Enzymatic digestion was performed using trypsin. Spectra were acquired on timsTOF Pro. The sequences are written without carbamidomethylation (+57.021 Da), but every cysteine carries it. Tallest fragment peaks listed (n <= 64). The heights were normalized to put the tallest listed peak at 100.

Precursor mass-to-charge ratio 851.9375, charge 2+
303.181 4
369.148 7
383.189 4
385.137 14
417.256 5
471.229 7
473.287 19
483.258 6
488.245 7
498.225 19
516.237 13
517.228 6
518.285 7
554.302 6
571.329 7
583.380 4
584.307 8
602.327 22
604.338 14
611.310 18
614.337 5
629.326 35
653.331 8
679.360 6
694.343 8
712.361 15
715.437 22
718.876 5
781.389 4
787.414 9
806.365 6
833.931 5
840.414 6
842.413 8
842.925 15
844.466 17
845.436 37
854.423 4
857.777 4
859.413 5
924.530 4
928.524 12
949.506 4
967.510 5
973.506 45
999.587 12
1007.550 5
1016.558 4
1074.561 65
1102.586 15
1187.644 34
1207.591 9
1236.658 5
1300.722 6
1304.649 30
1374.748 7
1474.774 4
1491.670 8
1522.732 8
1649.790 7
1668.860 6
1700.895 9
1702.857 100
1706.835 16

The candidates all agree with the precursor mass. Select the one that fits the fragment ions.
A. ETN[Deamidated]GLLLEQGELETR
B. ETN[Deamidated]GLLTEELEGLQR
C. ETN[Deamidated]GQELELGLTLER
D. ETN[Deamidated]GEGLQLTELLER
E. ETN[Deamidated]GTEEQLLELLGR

ETN[Deamidated]GLLTEELEGLQR, choice B. Number of matched b and y ions: 8 for A, 12 for B, 4 for C, 3 for D and 3 for E.

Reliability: 95%
Peak assignments:
y(2) 303.181
y(4) 473.287
y(5) 602.327
y(7) 844.466
y(8) 973.506
y(9) 1074.561
y(10) 1187.644
y(11) 1300.722
y(14)(2+) 787.414
b(5) 516.237
b(6) 629.326
b(8) 859.413
b(4)-H2O 385.137
b(5)-H2O 498.225
b(6)-H2O 611.310
b(7)-H2O 712.361
p-H2O(2+) 842.925